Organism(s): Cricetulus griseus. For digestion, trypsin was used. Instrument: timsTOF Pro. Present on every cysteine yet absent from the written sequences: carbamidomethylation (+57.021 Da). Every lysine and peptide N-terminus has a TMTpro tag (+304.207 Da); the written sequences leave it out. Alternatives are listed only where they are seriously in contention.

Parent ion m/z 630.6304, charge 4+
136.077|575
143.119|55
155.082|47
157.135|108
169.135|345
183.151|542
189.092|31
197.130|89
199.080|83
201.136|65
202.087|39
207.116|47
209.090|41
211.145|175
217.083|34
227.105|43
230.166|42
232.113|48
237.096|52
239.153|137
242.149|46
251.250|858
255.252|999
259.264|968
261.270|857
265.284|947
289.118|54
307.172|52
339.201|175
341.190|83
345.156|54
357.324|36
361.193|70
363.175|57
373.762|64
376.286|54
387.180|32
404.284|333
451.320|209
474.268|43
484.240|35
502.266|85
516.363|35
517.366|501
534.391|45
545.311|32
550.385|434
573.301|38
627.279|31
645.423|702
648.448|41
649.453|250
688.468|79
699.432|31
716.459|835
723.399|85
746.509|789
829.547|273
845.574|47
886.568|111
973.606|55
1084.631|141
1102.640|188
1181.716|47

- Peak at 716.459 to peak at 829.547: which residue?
  The interval measures 113.088 and matches leucine or isoleucine (L/I), residue mass 113.084.

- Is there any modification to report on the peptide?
  No, none.

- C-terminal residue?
  Lysine [K].

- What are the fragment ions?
  y1 +K (451.320) | y2 +V (550.385) | y3 +V (649.453) | y4 +P (746.509) | y4++ (373.762) | y5 +V (845.574) | b1 +V (404.284) | b2 +L (517.366) | b3 +Q (645.423) | b4 +A (716.459) | b5 +L (829.547) | b6 +G (886.568) | b7 +S (973.606) | b8 +E (1102.640) | b4-NH3 (699.432) | b8-H2O (1084.631) | a1 (376.286) | a4 (688.468) | internal VP-CO (169.135) | internal PI-CO (183.151) | internal VP (197.130) | internal PI (211.145) | internal SE (217.083) | internal LQ (242.149) | internal PIQ (339.201) | internal PIQY (502.266) | internal PIQYA (573.301) | imm Y (136.077)

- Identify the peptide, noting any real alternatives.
  1) VLQALGSEPIQYAVPVVK [99%]

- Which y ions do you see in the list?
  y1, y2, y3, y4 and y5.

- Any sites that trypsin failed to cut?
  Zero missed sites.

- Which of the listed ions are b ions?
  b1, b2, b3, b4, b5, b6, b7 and b8.